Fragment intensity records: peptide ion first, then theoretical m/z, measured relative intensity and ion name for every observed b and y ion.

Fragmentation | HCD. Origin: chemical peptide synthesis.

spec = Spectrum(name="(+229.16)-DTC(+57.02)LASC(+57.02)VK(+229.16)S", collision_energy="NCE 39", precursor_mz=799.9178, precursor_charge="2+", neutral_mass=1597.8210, productMz=[345.197, 446.245, 463.308, 562.376, 606.275, 719.360, 722.407, 747.396, 790.397, 809.439, 877.429, 880.476, 1037.459, 1153.591, 1254.638], abundance=[100, 13, 24, 9, 34, 26, 11, 11, 25, 18, 14, 11, 9, 7, 8], ann=["b1", "b2", "y2", "y3", "b3", "b4", "y4", "b9^2", "b5", "y5", "b6", "y6", "b7", "y8", "y9"])

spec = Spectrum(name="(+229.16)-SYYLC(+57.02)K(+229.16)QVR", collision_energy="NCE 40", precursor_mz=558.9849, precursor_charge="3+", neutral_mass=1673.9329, productMz=[175.119, 274.187, 317.202, 380.256, 402.246, 460.271, 480.266, 516.813, 598.345, 637.354, 643.329, 679.876, 701.384, 750.918, 756.413, 916.444, 919.534, 1032.619, 1195.682], abundance=[100, 10, 36, 4, 9, 5, 77, 7, 17, 40, 93, 24, 37, 24, 34, 15, 15, 12, 11], ann=["y1", "y2", "b1", "y4^2", "y3", "y5^2", "b2", "y6^2", "y7^2", "b6^2", "b3", "y8^2", "b7^2", "b8^2", "b4", "b5", "y5", "y6", "y7"])

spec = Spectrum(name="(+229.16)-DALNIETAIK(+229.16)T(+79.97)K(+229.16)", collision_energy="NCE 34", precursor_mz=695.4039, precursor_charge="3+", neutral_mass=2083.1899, productMz=[345.197, 376.276, 416.234, 457.777, 514.320, 529.318, 549.838, 557.290, 600.362, 643.361, 721.425, 756.445, 764.461, 778.447, 870.507, 885.488, 914.548, 986.536, 1057.573, 1170.657], abundance=[43, 100, 32, 7, 4, 37, 3, 3, 12, 72, 4, 33, 53, 5, 9, 30, 42, 10, 14, 9], ann=["b1", "y1", "b2", "y3^2", "y4^2", "b3", "y5^2", "y2", "y6^2", "b4", "y8^2", "b5", "b10^2", "y9^2", "y11^2", "b6", "y3", "b7", "b8", "b9"])

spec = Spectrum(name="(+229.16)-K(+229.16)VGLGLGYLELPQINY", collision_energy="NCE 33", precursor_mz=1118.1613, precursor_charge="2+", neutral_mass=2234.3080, productMz=[296.124, 409.208, 537.267, 587.428, 623.900, 634.320, 680.442, 686.497, 743.518, 744.963, 747.404, 801.505, 850.032, 856.602, 913.624, 914.061, 970.603, 1026.708, 1083.729, 1246.792, 1359.876, 1488.919, 1602.003], abundance=[4, 4, 2, 9, 20, 34, 22, 7, 2, 100, 5, 63, 2, 6, 4, 16, 4, 6, 4, 8, 7, 23, 19], ann=["y2", "y3", "y4", "b1", "b8^2", "y5", "b9^2", "b2", "b3", "b10^2", "y6", "b11^2", "b12^2", "b4", "b5", "b13^2", "b14^2", "b6", "b7", "b8", "b9", "b10", "b11"])

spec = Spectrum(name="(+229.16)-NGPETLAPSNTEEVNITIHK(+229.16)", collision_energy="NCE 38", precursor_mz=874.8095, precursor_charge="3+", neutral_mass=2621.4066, productMz=[257.171, 313.713, 344.213, 364.237, 376.276, 401.235, 420.779, 477.800, 498.287, 513.335, 626.419, 627.330, 727.466, 728.378, 840.550, 841.462, 912.499, 954.593, 1053.662, 1096.584, 1182.704, 1210.627, 1311.747, 1440.717, 1569.759], abundance=[26, 3, 14, 6, 73, 12, 2, 2, 2, 95, 24, 22, 41, 41, 9, 54, 100, 14, 4, 5, 3, 4, 2, 1, 1], ann=["y2^2", "y3^2", "b1", "y4^2", "y1", "b2", "y5^2", "y6^2", "b3", "y2", "y3", "b4", "y4", "b5", "y5", "b6", "b7", "y6", "y7", "b9", "y8", "b10", "y9", "b12", "b13"])

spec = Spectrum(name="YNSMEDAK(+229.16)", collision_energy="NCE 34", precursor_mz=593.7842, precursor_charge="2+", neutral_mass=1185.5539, productMz=[278.114, 365.146, 376.276, 411.715, 447.313, 562.340, 691.382, 822.423, 909.455, 1023.498], abundance=[62, 39, 49, 2, 77, 90, 100, 32, 57, 3], ann=["b2", "b3", "y1", "y5^2", "y2", "y3", "y4", "y5", "y6", "y7"])

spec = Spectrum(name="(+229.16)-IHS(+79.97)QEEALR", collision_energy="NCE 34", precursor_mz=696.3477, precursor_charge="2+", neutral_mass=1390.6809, productMz=[175.119, 288.203, 343.254, 359.240, 452.710, 480.313, 488.283, 517.231, 525.224, 552.750, 617.325, 745.384, 904.413, 912.382, 1033.455], abundance=[81, 10, 100, 45, 2, 37, 34, 9, 2, 7, 12, 20, 5, 4, 3], ann=["y1", "y2", "b1", "y3", "b5^2", "b2", "y4", "b6^2", "y8^2", "b7^2", "y5", "y6", "b5", "y7", "b6"])

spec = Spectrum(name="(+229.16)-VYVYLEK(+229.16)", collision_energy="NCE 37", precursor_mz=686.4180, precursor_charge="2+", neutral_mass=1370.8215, productMz=[329.239, 376.276, 492.302, 505.318, 591.370, 618.402, 754.434, 781.466, 867.518, 880.534, 996.560, 1043.597], abundance=[100, 64, 81, 40, 62, 38, 37, 56, 20, 23, 13, 45], ann=["b1", "y1", "b2", "y2", "b3", "y3", "b4", "y4", "b5", "y5", "b6", "y6"])

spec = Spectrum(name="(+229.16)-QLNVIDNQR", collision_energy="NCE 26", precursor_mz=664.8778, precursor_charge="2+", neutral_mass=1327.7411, productMz=[175.119, 303.178, 358.229, 417.220, 471.313, 532.247, 585.356, 645.331, 684.424, 744.400, 797.508, 858.443, 912.535, 971.527, 1026.578, 1154.637], abundance=[16, 3, 27, 100, 13, 6, 12, 7, 23, 6, 22, 13, 85, 25, 7, 8], ann=["y1", "y2", "b1", "y3", "b2", "y4", "b3", "y5", "b4", "y6", "b5", "y7", "b6", "y8", "b7", "b8"])

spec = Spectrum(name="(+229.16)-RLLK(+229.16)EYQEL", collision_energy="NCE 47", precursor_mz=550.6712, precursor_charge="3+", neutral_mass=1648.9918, productMz=[132.102, 193.639, 250.181, 306.723, 386.271, 485.352, 499.355, 549.874, 612.439, 631.405, 695.435], abundance=[100, 47, 7, 9, 63, 17, 21, 87, 71, 46, 17], ann=["y1", "b1^2", "b2^2", "b3^2", "b1", "b4^2", "b2", "b5^2", "b3", "b6^2", "b7^2"])

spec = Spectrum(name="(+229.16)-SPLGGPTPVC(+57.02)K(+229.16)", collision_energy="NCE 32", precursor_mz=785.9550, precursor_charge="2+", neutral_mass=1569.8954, productMz=[317.202, 376.276, 414.255, 465.768, 494.278, 522.789, 527.339, 536.306, 579.331, 584.361, 627.858, 635.375, 641.382, 732.428, 738.435, 833.475, 839.482, 930.528, 987.549, 1035.604, 1044.571, 1157.655, 1195.634, 1254.708], abundance=[100, 36, 2, 4, 3, 6, 27, 40, 4, 26, 62, 4, 31, 93, 3, 7, 29, 36, 30, 14, 48, 9, 9, 85], ann=["b1", "y1", "b2", "y6^2", "y7^2", "y8^2", "b3", "y2", "y9^2", "b4", "y10^2", "y3", "b5", "y4", "b6", "y5", "b7", "y6", "y7", "b9", "y8", "y9", "b10", "y10"])

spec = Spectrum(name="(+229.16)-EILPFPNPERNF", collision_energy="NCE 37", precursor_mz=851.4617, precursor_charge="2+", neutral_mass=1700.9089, productMz=[280.129, 359.213, 436.230, 437.214, 472.297, 585.381, 662.326, 682.434, 711.901, 768.922, 776.369, 829.502, 873.421, 1020.490, 1040.598, 1117.542, 1230.627, 1266.693, 1343.711], abundance=[1, 88, 17, 3, 97, 100, 16, 9, 12, 6, 3, 42, 29, 7, 15, 96, 27, 3, 25], ann=["y2", "b1", "y3", "y7^2", "b2", "b3", "y5", "b4", "b10^2", "b11^2", "y6", "b5", "y7", "y8", "b7", "y9", "y10", "b9", "y11"])